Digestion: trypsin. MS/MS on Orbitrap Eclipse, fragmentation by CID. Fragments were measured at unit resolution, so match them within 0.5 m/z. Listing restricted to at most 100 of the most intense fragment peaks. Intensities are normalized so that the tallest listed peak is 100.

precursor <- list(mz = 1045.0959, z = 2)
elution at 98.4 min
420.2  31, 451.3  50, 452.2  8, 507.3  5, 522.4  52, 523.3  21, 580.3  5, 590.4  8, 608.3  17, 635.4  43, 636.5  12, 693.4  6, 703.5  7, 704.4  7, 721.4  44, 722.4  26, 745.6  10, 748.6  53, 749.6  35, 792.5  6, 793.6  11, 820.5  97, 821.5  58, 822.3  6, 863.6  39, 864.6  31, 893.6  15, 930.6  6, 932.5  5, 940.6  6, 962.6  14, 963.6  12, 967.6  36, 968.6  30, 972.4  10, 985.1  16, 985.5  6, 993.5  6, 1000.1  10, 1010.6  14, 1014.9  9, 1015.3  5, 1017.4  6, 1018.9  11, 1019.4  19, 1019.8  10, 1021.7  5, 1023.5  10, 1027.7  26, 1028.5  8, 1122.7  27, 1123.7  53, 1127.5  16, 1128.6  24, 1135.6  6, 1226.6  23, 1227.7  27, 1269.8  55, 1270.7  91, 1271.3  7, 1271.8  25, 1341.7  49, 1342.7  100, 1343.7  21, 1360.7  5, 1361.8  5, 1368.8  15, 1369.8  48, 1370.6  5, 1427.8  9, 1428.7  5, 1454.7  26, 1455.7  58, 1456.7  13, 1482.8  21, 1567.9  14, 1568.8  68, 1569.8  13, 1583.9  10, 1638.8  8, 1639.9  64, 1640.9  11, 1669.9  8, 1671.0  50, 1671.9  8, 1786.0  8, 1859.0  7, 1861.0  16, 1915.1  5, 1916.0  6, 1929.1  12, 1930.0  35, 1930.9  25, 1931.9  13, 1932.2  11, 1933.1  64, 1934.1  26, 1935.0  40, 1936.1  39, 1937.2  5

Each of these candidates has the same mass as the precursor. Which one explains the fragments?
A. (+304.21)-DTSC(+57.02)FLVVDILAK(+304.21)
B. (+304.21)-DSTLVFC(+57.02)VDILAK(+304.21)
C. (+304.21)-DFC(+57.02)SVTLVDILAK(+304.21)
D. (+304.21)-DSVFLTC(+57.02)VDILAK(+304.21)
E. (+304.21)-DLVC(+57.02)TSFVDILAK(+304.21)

Selected: B, (+304.21)-DSTLVFC(+57.02)VDILAK(+304.21).

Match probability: 0.99
Fragment annotation: b1 at 420.2 | y1 at 451.3 | y1 isotope at 452.2 | b2 at 507.3 | y2 at 522.4 | y2 isotope at 523.3 | a3 at 580.3 | b3-H2O at 590.4 | b3 at 608.3 | y3 at 635.4 | y3 isotope at 636.5 | a4 at 693.4 | b4-H2O at 703.5 | b4-NH3 at 704.4 | b4 at 721.4 | b4 isotope at 722.4 | y4 at 748.6 | a5 at 792.5 | b5 at 820.5 | b5 isotope at 821.5 | y5 at 863.6 | y6 at 962.6 | b6 at 967.6 | y7 at 1122.7 | b7 at 1127.5 | b8 at 1226.6 | y8 at 1269.8 | b9 at 1341.7 | y9 at 1368.8 | b10 at 1454.7 | b11 at 1567.9 | b12 at 1638.8 | y12 at 1669.9